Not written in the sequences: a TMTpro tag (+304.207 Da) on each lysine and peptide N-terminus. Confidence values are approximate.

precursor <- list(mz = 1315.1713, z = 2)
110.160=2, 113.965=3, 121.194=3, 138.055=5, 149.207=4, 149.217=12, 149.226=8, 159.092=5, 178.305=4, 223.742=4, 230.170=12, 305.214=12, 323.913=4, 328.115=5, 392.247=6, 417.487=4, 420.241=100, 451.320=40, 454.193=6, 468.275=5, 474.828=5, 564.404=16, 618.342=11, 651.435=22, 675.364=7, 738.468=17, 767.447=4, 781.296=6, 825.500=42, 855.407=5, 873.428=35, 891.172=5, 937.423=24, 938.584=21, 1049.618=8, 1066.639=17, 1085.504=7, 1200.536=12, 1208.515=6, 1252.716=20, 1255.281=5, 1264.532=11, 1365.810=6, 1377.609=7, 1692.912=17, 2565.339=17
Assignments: 451.320 y1 +K; 564.404 y2 +L; 651.435 y3 +S; 738.468 y4 +S; 825.500 y5 +S; 938.584 y6 +L; 1066.639 y7 +Q; 1252.716 y8 +W; 1365.810 y9 +I; 1692.912 y12 +PDD; 420.241 b1 +D; 618.342 b3 +PT; 675.364 b4 +G; 937.423 b6 +M(ox)D; 1264.532 b9 +PDD; 1377.609 b10 +I; 1049.618 y7-NH3; 873.428 b6-CH4SO; 1085.504 b8-CH4SO; 1200.536 b9-CH4SO; 392.247 a1; 328.115 internal DPD; 159.092 W immonium; 305.214 tag ion
Top hit: DPTGM(ox)DPDDIWQLSSSLK (99%)
Theoretical neutral mass: 2628.3238 Da
Precursor mass error: +1.6 ppm
Intensity explained: 78%
Backbone bonds with an ion: 13 of 17
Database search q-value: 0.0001
Taxon: Mus musculus
Measured neutral mass: 2628.328 Da

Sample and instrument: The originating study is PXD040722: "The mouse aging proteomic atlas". Species: Mus musculus. Conditions of this sample: strain: C57BL/6J; genotype: wild type; mixed in run: ages 6, 15, 24 and 30 months. Peptides were generated by digestion with trypsin. Acquisition was done on Orbitrap Fusion Lumos.